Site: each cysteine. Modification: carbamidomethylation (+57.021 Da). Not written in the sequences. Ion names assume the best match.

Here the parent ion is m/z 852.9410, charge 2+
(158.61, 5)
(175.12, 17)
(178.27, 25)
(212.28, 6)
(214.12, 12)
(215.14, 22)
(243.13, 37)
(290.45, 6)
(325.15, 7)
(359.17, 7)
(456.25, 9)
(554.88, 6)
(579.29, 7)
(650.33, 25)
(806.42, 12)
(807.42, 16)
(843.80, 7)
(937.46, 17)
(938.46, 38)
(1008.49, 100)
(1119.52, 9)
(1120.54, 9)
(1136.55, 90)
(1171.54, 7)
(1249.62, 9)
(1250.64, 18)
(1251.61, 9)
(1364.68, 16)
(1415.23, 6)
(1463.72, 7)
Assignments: 1008.49 [y(8)] | 1136.55 [y(9)] | 243.13 [b(2)] | 650.33 [y(5)] | 215.14 [a(2)] | 937.46 [y(7)] | 175.12 [y(1)] | 806.42 [y(6)] | 214.12 [internal VN] | 1249.62 [y(10)] | 456.25 [b(4)] | 1119.52 [y(9)-NH3] | 579.29 [y(4)]
Assignment: LEVNLQAMK[Formyl]AQFER
Conf.: 90%
Competing matches: none in contention
Elemental formula: C74H121N21O23S
Monoisotopic mass: 1703.8665 Da
Cleavages seen: 9 of 13
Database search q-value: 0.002
Observed mass: 1703.867 Da

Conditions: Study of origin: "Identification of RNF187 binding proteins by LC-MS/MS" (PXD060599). The sample was prepared from Homo sapiens. The study asks which proteins bind the E3 ubiquitin ligase RNF187 in human spermatogonial stem cells. A human spermatogonial stem cell line was transfected with either a GFP control plasmid or a Flag-RNF187 plasmid. Anti-Flag immunoprecipitates were analysed by in-gel digestion and label-free LC-MS/MS. Sample conditions: strain: human spermatogonial stem cell line; material: cell lysate immunoprecipitate; treatment: GFP control (anti-Flag IP); genotype: GFP control plasmid; medium: DMEM/F-12 with 10% FBS; extract: anti-Flag immunoprecipitation, in-gel tryptic digest. Digest: trypsin. Measured on Orbitrap Fusion Lumos. These are deconvoluted peaks, so an ion of higher charge, the precursor included, can appear at its 1+ m/z.